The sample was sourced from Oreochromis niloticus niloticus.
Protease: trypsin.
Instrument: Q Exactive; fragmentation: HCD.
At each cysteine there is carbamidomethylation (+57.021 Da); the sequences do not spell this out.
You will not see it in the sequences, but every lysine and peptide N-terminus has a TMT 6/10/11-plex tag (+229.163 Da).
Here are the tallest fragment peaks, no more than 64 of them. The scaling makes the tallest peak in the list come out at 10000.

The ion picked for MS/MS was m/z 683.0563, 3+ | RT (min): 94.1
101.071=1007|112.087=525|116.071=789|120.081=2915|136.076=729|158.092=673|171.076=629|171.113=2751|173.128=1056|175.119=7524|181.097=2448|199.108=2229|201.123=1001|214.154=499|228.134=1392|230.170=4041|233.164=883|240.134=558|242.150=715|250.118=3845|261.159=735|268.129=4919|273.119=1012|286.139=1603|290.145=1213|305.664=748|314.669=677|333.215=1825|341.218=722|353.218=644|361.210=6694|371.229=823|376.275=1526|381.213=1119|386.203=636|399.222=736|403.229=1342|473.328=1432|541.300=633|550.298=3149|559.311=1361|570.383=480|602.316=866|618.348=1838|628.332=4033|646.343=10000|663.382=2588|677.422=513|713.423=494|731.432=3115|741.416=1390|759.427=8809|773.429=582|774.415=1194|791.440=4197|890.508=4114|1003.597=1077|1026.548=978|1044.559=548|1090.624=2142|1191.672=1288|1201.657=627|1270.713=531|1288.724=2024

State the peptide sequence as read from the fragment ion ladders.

The 3+ precursor ion, m/z 683.0563, has neutral mass 2046.147 Da.

The y series is read from the C-terminus and starts from water plus a proton (19.018):
y1 175.119: +156.101 = R
y2 290.145: +115.026 = D
y3 403.229: +113.084 = L/I
y4 550.298: +147.069 = F
y5 663.382: +113.084 = L/I
y6 791.440: +128.058 = Q
y7 890.508: +99.068 = V
y8 1003.597: +113.089 = L/I
y9 1090.624: +87.027 = S
y10 1191.672: +101.048 = T
y11 1288.724: +97.052 = P
Delta (MH+ - last y): 758.43 = an open gap

The b series goes from the N-terminus, and its starting value is a proton (1.007):
b1 361.210: +360.203 = M with the terminal +229.16
b3 559.311: +198.101 = possibly P + T (order not shown)
b4 646.343: +87.032 = S
b5 759.427: +113.084 = L/I
b ion 1044.559: +285.132 = possibly E + R, or V + W (order not shown)

Combined: M<198.101>SLPTSLVQLFLDR. These steps give only the mass of each gap. I and L are not distinguished.

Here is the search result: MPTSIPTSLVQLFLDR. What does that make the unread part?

198.101: PT, 198.100 by calculation
Total: 2046.139 Da calculated, 2046.147 Da from the precursor.

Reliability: secure, 99%
Interpreted peaks:
101.071  Imm-Q
112.087  Imm-R-NH3
120.081  Imm-F
158.092  y1-NH3+
171.113  PT-CO internal
173.128  SI-CO internal
175.119  y1+
181.097  PT-H2O internal
199.108  PT internal
201.123  SI internal
214.154  QL-CO internal
228.134  VQ internal
230.170  whole tag
233.164  LF-CO internal
242.150  QL internal
261.159  LF internal
268.129  PTS-H2O internal
273.119  y2-NH3+
286.139  PTS internal
290.145  y2+
333.215  a1+
341.218  LVQ internal
361.210  b1+
386.203  y3-NH3+
399.222  PTSI internal
403.229  y3+
541.300  b3-H2O+
550.298  y4+
559.311  b3+
618.348  a4+
628.332  b4-H2O+
646.343  b4+
663.382  y5+
731.432  a5+
741.416  b5-H2O+
759.427  b5+
773.429  y6-H2O+
774.415  y6-NH3+
791.440  y6+
890.508  y7+
1003.597  y8+
1026.548  b8-H2O+
1044.559  b8+
1090.624  y9+
1191.672  y10+
1270.713  y11-H2O+
1288.724  y11+